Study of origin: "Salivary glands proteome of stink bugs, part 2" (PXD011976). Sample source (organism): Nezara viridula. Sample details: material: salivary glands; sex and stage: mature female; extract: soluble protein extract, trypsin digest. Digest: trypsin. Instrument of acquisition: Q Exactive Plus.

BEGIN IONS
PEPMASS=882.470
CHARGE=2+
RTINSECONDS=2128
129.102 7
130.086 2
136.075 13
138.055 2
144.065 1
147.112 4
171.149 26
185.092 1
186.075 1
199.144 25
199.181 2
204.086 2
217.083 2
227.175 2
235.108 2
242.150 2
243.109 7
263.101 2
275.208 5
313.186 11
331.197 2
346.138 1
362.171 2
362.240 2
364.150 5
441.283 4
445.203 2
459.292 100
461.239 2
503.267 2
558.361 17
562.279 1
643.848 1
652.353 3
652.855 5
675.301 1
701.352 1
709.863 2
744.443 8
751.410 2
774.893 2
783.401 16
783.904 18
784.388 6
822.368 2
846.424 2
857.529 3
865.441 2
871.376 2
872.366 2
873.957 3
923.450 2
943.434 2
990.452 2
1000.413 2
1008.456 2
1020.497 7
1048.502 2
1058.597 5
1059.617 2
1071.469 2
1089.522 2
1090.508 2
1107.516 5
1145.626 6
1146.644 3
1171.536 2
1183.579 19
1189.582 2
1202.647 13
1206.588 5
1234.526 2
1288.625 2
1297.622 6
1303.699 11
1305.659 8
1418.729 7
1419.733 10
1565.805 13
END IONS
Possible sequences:
  VVFDTGSSNLWVPSKK (very strong, 99%)
PTMs: none; Calculated mass: 1762.9254 Da; Backbone bonds with an ion: 13 of 15; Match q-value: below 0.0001; From protein: Peptidase A1 domain-containing protein (NEZAVI_LOCUS11363, A0A9P0HI60); Location: 91-106; Observed mass: 1762.925 Da
Fragment matches:
y1 147.11
y2 275.21
y3 362.24
y4 459.29
y5 558.36
y6 744.44
y7 857.53
y9 1058.60
y10 1145.63
y11 1202.65
y12 1303.70
y12^2 652.35
y13 1418.73
y13^2 709.86
y14 1565.81
y14^2 783.40
b2 199.14
b4 461.24
b5 562.28
b10 1020.50
b11 1206.59
b12 1305.66
y1-18 129.10
y1-17 130.09
y4-18 441.28
y12-17^2 643.85
y13-17^2 701.35
y14-17^2 774.89
b12-17 1288.63
a2 171.15
p-17^2 873.96
internal-PS 185.09
internal-DT 217.08
internal-FD-28 235.11
internal-FD 263.10
internal-PSK 313.19
internal-GSSN 346.14
internal-VFD 362.17
internal-FDT 364.15
y14^2 13C 783.90
y13 13C 1419.73